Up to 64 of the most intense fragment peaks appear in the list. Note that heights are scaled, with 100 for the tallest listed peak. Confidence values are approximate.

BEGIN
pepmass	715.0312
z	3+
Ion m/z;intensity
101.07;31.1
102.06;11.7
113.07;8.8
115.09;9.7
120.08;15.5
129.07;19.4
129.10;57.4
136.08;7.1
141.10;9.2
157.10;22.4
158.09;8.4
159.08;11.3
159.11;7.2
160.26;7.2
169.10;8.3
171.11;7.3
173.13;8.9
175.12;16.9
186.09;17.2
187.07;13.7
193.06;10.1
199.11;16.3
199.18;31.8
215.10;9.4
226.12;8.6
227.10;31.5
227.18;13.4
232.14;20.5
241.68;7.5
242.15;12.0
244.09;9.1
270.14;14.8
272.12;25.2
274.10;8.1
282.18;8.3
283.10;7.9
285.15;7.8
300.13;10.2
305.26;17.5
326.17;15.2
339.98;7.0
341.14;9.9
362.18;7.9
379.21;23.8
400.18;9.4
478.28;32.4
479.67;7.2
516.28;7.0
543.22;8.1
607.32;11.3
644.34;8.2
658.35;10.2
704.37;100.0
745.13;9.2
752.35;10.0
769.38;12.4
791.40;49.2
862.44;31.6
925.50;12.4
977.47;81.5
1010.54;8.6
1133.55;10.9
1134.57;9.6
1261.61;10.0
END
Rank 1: LLQDNGQIGAGVDASPEVFGR (prob. 0.99)
Mods: none | Precursor mass error: +0.6 ppm | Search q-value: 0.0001 | Source protein: Large ribosomal subunit protein uL4 (rplD, Q0K620) | Residues: 5-25 | Observed mass: 2142.072 Da
Peak assignments: 175.12 y1; 232.14 y2; 379.21 y3; 478.28 y4; 607.32 y5; 704.37 y6; 791.40 y7; 862.44 y8; 977.47 y9; 1133.55 y11; 1261.61 y13; 227.18 b2; 769.38 b7; 1010.54 b10; 158.09 y1-NH3; 362.18 y3-NH3; 752.35 b7-NH3; 199.18 a2; 129.07 int(GA); 129.10 int(GV-CO); 157.10 int(GV); 159.08 int(AS); 171.11 int(IG); 186.09 int(GQ); 187.07 int(DA); 199.11 int(PE-CO); 215.10 int(VD); 227.10 int(PE); 242.15 int(LQ); 244.09 int(QD); 272.12 int(GVD); 274.10 int(DAS); 285.15 int(GAGV); 300.13 int(NGQ); 326.17 int(PEV); 101.07 Imm-Q; 102.06 Imm-E; 120.08 Imm-F

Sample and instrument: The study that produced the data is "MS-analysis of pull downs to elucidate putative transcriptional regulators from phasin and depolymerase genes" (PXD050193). The specimen is from Cupriavidus necator H16. Experimental condition: strain: Re2058/pCB113 (derived from H16); material: promoter pull-down eluate from crude protein extract; medium: mineral salts medium with canola oil and urea; treatment: promoter DNA pull-down. Digestion was done with trypsin. What were the spectra measured on? Q Exactive HF. The peak lists were processed by MaxQuant, which moves fragments of known charge to their 1+ m/z.